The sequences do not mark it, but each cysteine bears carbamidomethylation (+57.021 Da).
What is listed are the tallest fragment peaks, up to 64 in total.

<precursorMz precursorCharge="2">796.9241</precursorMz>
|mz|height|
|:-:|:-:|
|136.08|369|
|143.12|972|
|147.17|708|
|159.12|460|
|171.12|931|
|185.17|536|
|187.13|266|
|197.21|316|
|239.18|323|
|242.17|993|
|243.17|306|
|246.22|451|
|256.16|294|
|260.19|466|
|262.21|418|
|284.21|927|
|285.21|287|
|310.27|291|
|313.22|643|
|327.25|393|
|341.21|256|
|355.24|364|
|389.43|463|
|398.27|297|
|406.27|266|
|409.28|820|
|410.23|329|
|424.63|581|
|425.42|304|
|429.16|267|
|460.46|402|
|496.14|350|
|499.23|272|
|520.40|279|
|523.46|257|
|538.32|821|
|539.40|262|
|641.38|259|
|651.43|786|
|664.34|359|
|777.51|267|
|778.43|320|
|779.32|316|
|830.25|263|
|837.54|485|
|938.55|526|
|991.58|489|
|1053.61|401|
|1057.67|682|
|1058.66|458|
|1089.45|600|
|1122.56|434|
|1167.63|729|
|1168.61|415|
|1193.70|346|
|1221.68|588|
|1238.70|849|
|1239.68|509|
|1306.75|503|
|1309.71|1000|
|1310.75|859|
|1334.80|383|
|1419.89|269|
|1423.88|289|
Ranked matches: {"LGIAANDTWLEYVK": "99%"}
Mods: none; Elemental formula: C74H113N17O22; Precursor error: +5.7 ppm; Bond coverage: 12 of 13; Neutral mass: 1591.834 Da
Fragment ions: 1309.71 -> y11, 143.12 -> a2, 171.12 -> b2, 284.21 -> b3, 1310.75 -> y11 iso1, 1238.70 -> y10, 538.32 -> y4, 409.28 -> y3, 651.43 -> y5, 1167.63 -> y9, 147.17 -> y1, 938.55 -> y7, 1239.68 -> y10 iso1, 837.54 -> y6, 159.12 -> Imm-W, 246.22 -> y2, 1168.61 -> y9 iso1, 1053.61 -> y8, 327.25 -> a4, 136.08 -> Imm-Y, 355.24 -> b4, 398.27 -> a5, 256.16 -> a3, 520.40 -> y4-H2O, 539.40 -> y4 iso1, 523.46 -> b6-NH3

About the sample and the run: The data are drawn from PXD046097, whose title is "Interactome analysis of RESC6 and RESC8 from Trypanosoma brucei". The sample was sourced from Trypanosoma brucei. Sample details: strain: procyclic form 29-13; material: mitochondrial extract; extract: streptavidin pulldown of biotinylated proteins; genotype: parental (no TurboID). The digest was prepared with trypsin. For these measurements the instrument was Orbitrap Fusion Lumos and fragmentation was done by HCD. Fragment masses are of low resolution, good to about 0.5 m/z.